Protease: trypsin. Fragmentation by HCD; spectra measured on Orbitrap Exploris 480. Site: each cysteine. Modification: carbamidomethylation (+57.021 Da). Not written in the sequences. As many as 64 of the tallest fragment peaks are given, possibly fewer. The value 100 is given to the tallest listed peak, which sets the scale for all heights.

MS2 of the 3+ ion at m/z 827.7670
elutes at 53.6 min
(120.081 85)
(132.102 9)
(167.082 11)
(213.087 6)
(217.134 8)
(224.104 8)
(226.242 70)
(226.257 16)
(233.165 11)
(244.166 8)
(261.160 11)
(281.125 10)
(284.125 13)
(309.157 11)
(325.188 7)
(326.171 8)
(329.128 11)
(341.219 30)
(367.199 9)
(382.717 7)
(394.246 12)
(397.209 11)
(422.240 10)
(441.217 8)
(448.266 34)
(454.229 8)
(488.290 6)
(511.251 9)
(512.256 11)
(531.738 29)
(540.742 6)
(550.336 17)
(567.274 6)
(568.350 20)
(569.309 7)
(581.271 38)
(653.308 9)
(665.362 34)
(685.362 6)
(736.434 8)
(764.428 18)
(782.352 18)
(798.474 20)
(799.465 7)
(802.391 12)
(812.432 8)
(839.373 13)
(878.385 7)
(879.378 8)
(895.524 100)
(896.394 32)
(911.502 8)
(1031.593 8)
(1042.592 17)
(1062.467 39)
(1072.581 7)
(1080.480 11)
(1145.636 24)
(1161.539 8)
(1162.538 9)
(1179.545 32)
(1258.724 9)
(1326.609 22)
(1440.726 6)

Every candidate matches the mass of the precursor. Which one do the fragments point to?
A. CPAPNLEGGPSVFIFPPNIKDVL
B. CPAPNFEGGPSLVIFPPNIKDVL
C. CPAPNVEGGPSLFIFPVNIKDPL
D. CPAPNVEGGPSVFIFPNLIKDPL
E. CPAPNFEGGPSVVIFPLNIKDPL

Choose A, CPAPNLEGGPSVFIFPPNIKDVL.

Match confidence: confident, 98%
Fragment ions:
- 120.081: imm. F
- 132.102: y1
- 233.165: internal FI-CO
- 261.160: internal FI
- 309.157: internal PPN
- 325.188: internal PNL
- 329.128: b3
- 422.240: internal PPNI
- 448.266: y8++
- 454.229: internal PNLE
- 511.251: internal PNLEG
- 550.336: internal PPNIK
- 653.308: b6
- 665.362: internal PPNIKD
- 782.352: b7
- 798.474: y7
- 839.373: b8
- 878.385: b9-H2O
- 895.524: y8
- 896.394: b9
- 1042.592: y9
- 1062.467: b11-H2O
- 1080.480: b11
- 1161.539: b12-H2O
- 1162.538: b12-H2O iso1
- 1179.545: b12
- 1326.609: b13